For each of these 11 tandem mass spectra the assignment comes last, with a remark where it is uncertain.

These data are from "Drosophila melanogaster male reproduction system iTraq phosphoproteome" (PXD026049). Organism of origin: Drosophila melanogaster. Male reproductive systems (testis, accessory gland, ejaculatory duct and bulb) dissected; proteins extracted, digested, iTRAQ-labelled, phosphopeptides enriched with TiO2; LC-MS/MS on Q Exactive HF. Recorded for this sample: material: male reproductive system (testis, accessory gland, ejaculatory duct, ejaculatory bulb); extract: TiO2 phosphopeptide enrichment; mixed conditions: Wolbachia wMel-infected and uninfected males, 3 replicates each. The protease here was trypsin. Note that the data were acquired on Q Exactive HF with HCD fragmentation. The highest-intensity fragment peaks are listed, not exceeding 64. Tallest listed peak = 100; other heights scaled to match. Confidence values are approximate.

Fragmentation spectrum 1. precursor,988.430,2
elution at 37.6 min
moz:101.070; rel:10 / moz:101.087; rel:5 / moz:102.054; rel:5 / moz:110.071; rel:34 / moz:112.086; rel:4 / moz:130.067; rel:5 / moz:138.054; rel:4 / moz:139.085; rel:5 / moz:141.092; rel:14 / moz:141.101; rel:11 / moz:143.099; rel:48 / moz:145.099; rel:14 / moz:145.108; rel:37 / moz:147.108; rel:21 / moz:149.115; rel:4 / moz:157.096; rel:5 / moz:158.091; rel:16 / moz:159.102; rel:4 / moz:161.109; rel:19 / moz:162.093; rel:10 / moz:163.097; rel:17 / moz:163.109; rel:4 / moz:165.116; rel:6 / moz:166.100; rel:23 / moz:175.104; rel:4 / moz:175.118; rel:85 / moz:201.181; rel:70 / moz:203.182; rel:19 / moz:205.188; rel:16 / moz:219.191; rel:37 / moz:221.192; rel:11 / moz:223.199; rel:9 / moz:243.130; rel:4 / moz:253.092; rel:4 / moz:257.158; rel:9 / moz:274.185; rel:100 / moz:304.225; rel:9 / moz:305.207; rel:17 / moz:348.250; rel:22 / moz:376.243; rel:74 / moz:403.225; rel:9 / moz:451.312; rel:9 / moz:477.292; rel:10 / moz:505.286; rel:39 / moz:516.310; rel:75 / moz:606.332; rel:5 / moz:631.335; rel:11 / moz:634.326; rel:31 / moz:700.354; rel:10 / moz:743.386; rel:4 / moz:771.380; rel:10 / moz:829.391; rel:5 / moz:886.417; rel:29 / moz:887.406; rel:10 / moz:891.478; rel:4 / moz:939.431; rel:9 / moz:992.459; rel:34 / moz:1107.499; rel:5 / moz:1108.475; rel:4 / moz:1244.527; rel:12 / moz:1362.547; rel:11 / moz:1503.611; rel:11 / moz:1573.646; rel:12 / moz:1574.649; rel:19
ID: [+304.2054]-AEEHDYES[+79.9663]DLEVR [99%]
Theoretical neutral mass: 1974.8515 Da
Share of listed intensity explained: 60%
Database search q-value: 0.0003
Ions assigned: E immonium (102.054); H immonium (110.071); R-17 immonium (112.086); y(1)-17 (158.091); y(1) (175.118); internal-LE (243.130); internal-HD (253.092); y(2)-17 (257.158); y(2) (274.185); cleaved tag (305.207); a(1) (348.250); b(1) (376.243); y(3) (403.225); a(2) (477.292); b(2) (505.286); y(4) (516.310); a(3) (606.332); y(5) (631.335); b(3) (634.326); y(6)-98 (700.354); b(4) (771.380); y(7)-98 (829.391); b(5) (886.417); p-98^2 (939.431); y(8)-98 (992.459); y(9)-98 (1107.499); y(10)-98 (1244.527); b(9)-98 (1362.547); b(10) (1573.646); b(10) M+1 (1574.649)

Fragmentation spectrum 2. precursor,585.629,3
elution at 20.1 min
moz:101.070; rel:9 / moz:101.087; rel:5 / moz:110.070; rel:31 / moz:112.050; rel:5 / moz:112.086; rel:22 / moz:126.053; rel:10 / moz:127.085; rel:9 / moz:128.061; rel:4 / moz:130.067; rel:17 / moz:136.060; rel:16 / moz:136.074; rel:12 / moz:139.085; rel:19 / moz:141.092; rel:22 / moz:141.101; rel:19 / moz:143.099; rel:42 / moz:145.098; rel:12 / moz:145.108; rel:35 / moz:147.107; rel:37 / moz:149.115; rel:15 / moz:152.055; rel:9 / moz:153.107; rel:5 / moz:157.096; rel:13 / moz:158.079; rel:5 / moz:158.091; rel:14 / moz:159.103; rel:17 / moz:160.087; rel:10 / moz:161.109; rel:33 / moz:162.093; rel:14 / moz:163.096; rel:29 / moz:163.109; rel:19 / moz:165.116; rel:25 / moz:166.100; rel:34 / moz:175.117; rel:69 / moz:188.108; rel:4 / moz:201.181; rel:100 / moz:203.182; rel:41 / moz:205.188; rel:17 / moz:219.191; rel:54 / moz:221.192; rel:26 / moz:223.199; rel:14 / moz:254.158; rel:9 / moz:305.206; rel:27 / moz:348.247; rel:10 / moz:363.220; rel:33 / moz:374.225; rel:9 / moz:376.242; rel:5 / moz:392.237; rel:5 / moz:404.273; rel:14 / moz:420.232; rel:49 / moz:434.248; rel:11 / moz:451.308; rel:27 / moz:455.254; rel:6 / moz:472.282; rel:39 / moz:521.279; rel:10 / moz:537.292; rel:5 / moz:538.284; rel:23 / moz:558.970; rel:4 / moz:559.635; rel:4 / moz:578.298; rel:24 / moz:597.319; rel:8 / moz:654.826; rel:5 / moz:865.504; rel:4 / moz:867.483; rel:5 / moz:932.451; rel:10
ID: [+304.2054]-DTGPSTS[+79.9663]PRPSLR [65%]; else [+304.2054]-DTGPS[+79.9663]TSPRPSLR [20%]; else [+304.2054]-DTGPST[+79.9663]SPRPSLR [15%]
Ions assigned for the first candidate: R-17 immonium (112.086); y(1)-17 (158.091); y(1) (175.117); cleaved tag (305.206); y(6)^2 (363.220); a(1) (392.237); b(1) (420.232); y(4)-17 (455.254); y(4) (472.282); b(2) (521.279); b(3) (578.298); b(7)-98 (932.451)

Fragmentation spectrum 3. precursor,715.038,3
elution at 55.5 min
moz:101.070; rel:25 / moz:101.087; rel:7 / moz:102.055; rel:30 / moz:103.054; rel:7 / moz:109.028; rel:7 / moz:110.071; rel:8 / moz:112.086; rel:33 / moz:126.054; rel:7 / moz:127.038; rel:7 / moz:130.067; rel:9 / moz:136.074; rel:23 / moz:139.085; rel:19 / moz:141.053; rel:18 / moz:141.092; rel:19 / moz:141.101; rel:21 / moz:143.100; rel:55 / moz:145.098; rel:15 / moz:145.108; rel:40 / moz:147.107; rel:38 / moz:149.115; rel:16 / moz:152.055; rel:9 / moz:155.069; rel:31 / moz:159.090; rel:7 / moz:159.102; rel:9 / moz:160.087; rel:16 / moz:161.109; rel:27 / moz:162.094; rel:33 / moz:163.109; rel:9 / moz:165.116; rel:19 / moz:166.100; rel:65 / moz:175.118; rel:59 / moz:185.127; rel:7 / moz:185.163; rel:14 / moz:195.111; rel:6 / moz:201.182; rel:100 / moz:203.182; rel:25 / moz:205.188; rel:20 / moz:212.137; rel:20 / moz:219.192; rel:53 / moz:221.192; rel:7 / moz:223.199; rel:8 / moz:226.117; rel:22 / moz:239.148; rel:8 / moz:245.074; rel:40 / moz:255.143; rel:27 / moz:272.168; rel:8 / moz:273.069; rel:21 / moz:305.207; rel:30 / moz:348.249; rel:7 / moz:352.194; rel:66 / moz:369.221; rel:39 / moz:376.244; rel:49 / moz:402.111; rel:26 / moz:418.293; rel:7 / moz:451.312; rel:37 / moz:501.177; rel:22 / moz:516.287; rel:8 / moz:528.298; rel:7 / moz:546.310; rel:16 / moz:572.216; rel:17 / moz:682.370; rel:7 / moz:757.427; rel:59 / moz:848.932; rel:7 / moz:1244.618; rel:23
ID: [+304.2054]-ATS[+79.9663]VRPQFDGLAFPPR [80%]; else [+304.2054]-AT[+79.9663]SVRPQFDGLAFPPR [15%]
Ions assigned for the first candidate: Q immonium (101.070); R-17 immonium (112.086); y(1) (175.118); y(2)-17 (255.143); y(2) (272.168); cleaved tag (305.207); a(1) (348.249); y(3)-17 (352.194); y(3) (369.221); b(1) (376.244); y(4) (516.287); b(3)-98 (546.310); p-98^3 (682.370); y(7) (757.427); y(11) (1244.618)

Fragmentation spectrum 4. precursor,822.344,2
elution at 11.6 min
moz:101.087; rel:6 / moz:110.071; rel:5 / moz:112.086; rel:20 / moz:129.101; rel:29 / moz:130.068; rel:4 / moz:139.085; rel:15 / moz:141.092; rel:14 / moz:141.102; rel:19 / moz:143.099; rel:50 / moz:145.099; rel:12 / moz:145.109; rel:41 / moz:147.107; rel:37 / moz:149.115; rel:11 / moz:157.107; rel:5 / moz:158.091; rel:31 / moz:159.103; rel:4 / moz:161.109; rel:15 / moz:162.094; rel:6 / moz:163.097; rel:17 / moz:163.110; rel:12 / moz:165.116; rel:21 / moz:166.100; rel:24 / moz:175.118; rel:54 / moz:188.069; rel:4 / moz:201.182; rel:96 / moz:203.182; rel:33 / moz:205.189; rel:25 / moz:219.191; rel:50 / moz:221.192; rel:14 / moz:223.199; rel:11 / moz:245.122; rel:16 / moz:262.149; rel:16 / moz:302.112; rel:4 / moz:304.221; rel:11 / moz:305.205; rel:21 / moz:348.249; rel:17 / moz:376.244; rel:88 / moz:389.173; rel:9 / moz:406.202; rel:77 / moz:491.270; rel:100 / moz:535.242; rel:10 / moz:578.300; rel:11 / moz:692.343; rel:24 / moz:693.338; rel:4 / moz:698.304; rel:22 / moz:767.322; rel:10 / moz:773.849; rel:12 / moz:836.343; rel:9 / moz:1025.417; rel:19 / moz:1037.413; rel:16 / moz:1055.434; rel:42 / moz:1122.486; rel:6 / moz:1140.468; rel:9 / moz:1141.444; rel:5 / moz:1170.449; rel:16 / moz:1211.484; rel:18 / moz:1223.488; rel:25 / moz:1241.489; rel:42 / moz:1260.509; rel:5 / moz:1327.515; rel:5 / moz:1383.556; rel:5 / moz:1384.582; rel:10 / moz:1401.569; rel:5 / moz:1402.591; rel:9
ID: [+304.2054]-ADSNSS[+79.9663]YEGSSR [85%]; else [+304.2054]-ADSNS[+79.9663]SYEGSSR [15%]
Theoretical neutral mass: 1642.6779 Da
Share of listed intensity explained: 41%
Ions assigned for the first candidate: R-17 immonium (112.086); y(1)-18 (157.107); y(1)-17 (158.091); y(1) (175.118); y(2)-17 (245.122); y(2) (262.149); a(1) (348.249); b(1) (376.244); y(4)-17 (389.173); y(4) (406.202); b(2) (491.270); y(5) (535.242); b(3) (578.300); b(4) (692.343); y(6) (698.304); y(7)-98 (767.322); y(10)-98 (1055.434); y(11)-98 (1170.449)

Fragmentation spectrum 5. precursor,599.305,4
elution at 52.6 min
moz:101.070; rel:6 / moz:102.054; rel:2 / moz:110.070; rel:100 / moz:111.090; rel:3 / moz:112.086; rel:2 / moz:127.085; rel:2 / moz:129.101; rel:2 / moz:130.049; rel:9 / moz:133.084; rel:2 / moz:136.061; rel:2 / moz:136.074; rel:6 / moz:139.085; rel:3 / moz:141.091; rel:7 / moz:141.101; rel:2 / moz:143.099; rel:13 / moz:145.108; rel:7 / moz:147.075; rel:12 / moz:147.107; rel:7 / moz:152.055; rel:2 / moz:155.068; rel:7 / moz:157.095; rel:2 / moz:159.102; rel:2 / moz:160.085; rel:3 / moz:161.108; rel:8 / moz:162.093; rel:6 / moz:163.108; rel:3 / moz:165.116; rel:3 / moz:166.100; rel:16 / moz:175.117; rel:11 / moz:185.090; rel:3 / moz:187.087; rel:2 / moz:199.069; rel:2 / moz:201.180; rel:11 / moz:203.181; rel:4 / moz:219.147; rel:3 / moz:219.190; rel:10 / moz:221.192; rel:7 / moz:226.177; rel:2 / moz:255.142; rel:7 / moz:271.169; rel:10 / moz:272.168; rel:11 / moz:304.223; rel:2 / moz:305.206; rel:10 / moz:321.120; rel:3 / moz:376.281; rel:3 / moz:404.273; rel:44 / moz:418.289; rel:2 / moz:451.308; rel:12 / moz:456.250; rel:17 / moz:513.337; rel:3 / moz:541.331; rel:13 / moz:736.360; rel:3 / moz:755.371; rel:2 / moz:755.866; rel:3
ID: [+304.2054]-VHFVDGANFLRPNS[+79.9663]PSPR [90%]
Theoretical neutral mass: 2393.1948 Da
Share of listed intensity explained: 55%
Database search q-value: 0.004
Ions assigned: H immonium (110.070); R-17 immonium (112.086); internal-PS-28 (157.095); y(1) (175.117); internal-PS (185.090); y(2)-17 (255.142); b(2)^2 (271.169); y(2) (272.168); cleaved tag (305.206); a(1) (376.281); b(1) (404.273); y(4) (456.250); a(2) (513.337); b(2) (541.331); y(7)-98 (736.360); y(14)-98^2 (755.371); y(14)-98^2 M+1 (755.866)

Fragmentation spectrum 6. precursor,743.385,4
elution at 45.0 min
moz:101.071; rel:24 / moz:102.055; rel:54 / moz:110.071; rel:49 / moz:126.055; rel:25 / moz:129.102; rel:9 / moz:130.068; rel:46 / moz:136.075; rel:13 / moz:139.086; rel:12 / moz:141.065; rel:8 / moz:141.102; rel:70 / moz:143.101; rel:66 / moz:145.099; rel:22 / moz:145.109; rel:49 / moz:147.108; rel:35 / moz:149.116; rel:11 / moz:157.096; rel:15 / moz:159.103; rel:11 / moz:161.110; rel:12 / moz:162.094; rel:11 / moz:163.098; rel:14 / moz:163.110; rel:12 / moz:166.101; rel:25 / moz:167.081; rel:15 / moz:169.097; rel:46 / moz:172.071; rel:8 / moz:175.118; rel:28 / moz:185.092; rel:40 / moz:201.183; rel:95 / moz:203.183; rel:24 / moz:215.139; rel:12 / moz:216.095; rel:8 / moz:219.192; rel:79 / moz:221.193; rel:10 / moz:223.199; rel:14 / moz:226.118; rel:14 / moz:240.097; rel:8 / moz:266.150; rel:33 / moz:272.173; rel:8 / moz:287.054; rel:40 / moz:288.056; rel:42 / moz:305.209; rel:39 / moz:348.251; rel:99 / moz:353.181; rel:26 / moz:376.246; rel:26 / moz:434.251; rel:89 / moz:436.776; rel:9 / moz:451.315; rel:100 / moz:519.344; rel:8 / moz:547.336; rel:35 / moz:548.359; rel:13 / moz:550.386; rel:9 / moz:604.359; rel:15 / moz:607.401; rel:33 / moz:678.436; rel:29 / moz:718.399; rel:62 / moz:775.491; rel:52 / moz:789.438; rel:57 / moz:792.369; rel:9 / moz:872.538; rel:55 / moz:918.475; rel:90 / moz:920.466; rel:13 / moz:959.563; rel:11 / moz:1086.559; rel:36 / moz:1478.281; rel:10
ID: [+304.2054]-ELGNAEPAPS[+79.9663]VSSTTVSSPPAGVK[+304.2054] [20%]; else [+304.2054]-ELGNAEPAPSVS[+79.9663]STTVSSPPAGVK[+304.2054] [15%]; else [+304.2054]-ELGNAEPAPSVSS[+79.9663]TTVSSPPAGVK[+304.2054] [15%]; else [+304.2054]-ELGNAEPAPSVSSTTVSS[+79.9663]PPAGVK[+304.2054] [15%]
Ions assigned for the first candidate: E immonium (102.055); internal-PAG (226.118); cleaved tag (305.209); internal-SPPA (353.181); b(1) (434.251); y(6)^2 (436.776); y(1) (451.315); a(2) (519.344); b(2) (547.336); y(2) (550.386); b(3) (604.359); y(3) (607.401); y(4) (678.436); b(4) (718.399); y(5) (775.491); b(5) (789.438); y(6) (872.538); b(6) (918.475); y(7) (959.563); b(8) (1086.559)

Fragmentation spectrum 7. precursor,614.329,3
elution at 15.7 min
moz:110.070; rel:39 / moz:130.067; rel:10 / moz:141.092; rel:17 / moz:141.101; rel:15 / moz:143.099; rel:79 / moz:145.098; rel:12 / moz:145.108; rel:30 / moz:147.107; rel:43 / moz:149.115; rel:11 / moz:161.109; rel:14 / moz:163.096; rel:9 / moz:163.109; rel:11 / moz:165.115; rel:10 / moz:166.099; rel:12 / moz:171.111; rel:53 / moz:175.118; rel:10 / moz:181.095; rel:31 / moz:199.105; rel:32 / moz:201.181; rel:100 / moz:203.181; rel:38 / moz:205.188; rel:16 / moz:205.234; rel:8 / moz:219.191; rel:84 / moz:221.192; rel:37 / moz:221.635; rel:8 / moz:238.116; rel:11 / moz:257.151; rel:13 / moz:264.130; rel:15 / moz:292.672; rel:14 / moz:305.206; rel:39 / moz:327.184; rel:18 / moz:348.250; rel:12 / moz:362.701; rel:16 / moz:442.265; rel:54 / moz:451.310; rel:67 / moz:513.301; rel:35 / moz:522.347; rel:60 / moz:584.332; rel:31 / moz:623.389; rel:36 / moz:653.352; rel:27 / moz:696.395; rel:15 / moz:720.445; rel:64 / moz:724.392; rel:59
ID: [+304.2054]-HAAS[+79.9663]APTTPTAK[+304.2054] [98%]
Theoretical neutral mass: 1839.9705 Da
Share of listed intensity explained: 44%
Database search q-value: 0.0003
Ions assigned: H immonium (110.070); b(1)^2 (221.635); b(2)^2 (257.151); b(3)^2 (292.672); cleaved tag (305.206); b(4)-98^2 (327.184); b(5)-98^2 (362.701); b(1) (442.265); y(1) (451.310); b(2) (513.301); y(2) (522.347); b(3) (584.332); y(3) (623.389); b(4)-98 (653.352); y(4) (720.445); b(5)-98 (724.392)

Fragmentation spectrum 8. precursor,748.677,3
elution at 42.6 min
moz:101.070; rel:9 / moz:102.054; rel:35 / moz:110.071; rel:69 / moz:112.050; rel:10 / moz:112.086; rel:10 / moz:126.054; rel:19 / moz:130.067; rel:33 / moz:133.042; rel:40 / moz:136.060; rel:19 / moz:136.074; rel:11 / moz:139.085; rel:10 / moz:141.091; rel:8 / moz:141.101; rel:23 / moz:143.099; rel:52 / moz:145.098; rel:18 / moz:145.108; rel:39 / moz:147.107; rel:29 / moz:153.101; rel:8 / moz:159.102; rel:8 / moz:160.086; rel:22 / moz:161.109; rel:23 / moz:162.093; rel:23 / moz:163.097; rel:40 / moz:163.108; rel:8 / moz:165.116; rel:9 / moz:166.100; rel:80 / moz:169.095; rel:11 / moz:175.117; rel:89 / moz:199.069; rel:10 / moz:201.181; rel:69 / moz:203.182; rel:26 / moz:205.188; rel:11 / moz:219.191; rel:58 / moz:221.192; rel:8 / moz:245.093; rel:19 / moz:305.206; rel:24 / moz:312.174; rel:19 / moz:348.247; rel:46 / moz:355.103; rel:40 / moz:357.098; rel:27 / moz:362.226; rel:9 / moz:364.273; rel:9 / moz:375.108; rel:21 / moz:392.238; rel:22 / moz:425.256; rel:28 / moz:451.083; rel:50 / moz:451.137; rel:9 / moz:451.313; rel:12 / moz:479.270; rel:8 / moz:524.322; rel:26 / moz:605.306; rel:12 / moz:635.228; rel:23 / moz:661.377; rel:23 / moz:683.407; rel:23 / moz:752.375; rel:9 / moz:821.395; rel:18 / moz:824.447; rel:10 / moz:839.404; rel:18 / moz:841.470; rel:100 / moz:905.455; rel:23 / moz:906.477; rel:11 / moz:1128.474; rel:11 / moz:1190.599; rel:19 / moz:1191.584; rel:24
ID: [+304.2054]-SSGS[+79.9663]FSC[+57.0215]EIPM[+15.9949]HVLHR [65%]; else [+304.2054]-SSGSFS[+79.9663]C[+57.0215]EIPM[+15.9949]HVLHR [25%]; else [+304.2054]-SS[+79.9663]GSFSC[+57.0215]EIPM[+15.9949]HVLHR [10%]
Ions assigned for the first candidate: E immonium (102.054); H immonium (110.071); R-17 immonium (112.086); C(cam) immonium (133.042); y(1) (175.117); cleaved tag (305.206); y(2) (312.174); b(1) (392.238); y(3) (425.256); b(2) (479.270); y(4) (524.322); b(4)-98 (605.306); y(5) (661.377); b(5)-98 (752.375); b(6)-98 (839.404); y(7)-64 (841.470); b(8)-98 (1128.474)

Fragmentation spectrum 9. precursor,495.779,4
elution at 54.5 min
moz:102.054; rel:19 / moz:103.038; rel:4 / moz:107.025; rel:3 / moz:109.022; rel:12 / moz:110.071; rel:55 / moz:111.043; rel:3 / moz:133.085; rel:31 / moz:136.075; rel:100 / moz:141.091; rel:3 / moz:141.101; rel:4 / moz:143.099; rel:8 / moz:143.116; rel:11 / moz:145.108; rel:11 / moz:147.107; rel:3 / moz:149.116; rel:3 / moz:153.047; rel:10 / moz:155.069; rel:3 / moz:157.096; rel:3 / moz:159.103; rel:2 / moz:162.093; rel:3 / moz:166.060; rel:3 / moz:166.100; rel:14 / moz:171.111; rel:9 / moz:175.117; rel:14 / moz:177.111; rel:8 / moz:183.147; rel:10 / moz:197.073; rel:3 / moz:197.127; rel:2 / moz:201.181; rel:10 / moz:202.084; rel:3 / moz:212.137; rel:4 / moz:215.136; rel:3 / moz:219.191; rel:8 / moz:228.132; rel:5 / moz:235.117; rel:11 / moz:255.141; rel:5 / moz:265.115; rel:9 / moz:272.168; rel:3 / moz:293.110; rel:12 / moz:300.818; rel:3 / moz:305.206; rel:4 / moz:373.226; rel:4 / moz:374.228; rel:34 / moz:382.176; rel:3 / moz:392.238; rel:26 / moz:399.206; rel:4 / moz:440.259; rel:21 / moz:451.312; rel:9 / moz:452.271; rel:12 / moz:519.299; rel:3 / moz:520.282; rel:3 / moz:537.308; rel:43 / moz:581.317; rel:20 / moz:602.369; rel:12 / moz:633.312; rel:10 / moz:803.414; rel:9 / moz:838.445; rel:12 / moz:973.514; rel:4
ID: [+304.2054]-SPIYELGLGLHPHSR [90%]
Theoretical neutral mass: 1979.0895 Da
Share of listed intensity explained: 40%
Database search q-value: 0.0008
Ions assigned: E immonium (102.054); H immonium (110.071); Y immonium (136.075); y(1) (175.117); internal-GLG (228.132); cleaved tag (305.206); y(3)-17 (382.176); b(1) (392.238); y(3) (399.206); b(3) (602.369); y(5) (633.312); y(7) (803.414); y(9) (973.514)

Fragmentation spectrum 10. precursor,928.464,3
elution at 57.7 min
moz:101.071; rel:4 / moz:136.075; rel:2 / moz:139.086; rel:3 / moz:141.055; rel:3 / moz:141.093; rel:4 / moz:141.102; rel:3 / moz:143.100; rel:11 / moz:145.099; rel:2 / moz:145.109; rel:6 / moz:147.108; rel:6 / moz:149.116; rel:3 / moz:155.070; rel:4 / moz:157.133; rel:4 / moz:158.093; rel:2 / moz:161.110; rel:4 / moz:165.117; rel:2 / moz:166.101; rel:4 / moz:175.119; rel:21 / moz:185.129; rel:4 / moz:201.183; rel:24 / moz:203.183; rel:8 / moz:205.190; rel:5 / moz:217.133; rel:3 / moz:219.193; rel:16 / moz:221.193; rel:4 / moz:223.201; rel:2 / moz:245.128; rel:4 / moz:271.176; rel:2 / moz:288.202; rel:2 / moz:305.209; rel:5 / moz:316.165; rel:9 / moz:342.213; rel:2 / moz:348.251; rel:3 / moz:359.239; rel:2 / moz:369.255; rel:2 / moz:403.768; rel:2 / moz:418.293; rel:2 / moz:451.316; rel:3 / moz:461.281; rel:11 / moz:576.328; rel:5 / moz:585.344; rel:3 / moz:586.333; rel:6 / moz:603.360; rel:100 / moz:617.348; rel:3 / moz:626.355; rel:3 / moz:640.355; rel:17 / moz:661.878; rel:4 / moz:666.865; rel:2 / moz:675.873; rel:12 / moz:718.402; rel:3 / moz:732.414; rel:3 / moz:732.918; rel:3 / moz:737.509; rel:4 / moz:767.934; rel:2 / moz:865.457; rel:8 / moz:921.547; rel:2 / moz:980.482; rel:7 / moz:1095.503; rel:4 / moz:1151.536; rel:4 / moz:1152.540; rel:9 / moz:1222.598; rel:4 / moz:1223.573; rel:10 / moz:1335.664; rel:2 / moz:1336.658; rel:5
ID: [+304.2054]-K[+304.2054]S[+79.9663]DTEQALAGNDFDPFALR [98%]
Theoretical neutral mass: 2782.3788 Da
Share of listed intensity explained: 59%
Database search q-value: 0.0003
Ions assigned: Q immonium (101.071); internal-AL-28 (157.133); y(1)-17 (158.093); y(1) (175.119); internal-AL (185.129); internal-PF-28 (217.133); internal-PF (245.128); y(2)-17 (271.176); y(2) (288.202); cleaved tag (305.209); internal-PFA (316.165); y(3)-17 (342.213); y(3) (359.239); b(1)^2 (369.255); b(2)-98^2 (403.768); b(3)-98^2 (461.281); b(5)-98^2 (576.328); y(5)-17 (586.333); y(5) (603.360); b(6)-98^2 (640.355); b(7)-98^2 (675.873); b(8)-98^2 (732.414); b(8)-98^2 M+1 (732.918); b(1) (737.509); b(9)-98^2 (767.934); y(7) (865.457); y(8) (980.482); y(10) (1151.536); y(12) (1335.664)

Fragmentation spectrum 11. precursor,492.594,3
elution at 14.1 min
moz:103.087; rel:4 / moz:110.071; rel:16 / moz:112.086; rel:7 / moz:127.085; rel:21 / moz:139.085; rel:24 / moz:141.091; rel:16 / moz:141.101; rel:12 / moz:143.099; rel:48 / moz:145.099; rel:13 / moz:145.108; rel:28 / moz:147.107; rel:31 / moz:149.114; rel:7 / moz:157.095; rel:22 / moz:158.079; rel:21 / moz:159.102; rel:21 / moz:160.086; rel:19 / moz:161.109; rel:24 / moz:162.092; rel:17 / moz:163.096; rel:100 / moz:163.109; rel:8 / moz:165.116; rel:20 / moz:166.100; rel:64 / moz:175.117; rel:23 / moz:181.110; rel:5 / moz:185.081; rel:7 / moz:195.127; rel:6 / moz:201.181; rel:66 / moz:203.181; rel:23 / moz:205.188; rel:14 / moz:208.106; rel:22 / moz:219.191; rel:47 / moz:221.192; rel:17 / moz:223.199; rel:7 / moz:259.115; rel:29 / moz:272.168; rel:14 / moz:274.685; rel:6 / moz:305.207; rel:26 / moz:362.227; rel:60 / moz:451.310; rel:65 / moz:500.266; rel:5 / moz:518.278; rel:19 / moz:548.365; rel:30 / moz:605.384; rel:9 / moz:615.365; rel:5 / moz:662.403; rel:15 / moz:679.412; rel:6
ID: [+304.2054]-GSS[+79.9663]PTGGPK[+304.2054] [85%]; else [+304.2054]-GS[+79.9663]SPTGGPK[+304.2054] [10%]
Theoretical neutral mass: 1474.7642 Da
Share of listed intensity explained: 21%
Ions assigned for the first candidate: y(2)^2 (274.685); cleaved tag (305.207); b(1) (362.227); y(1) (451.310); b(3)-98 (518.278); y(2) (548.365); y(3) (605.384); y(4) (662.403)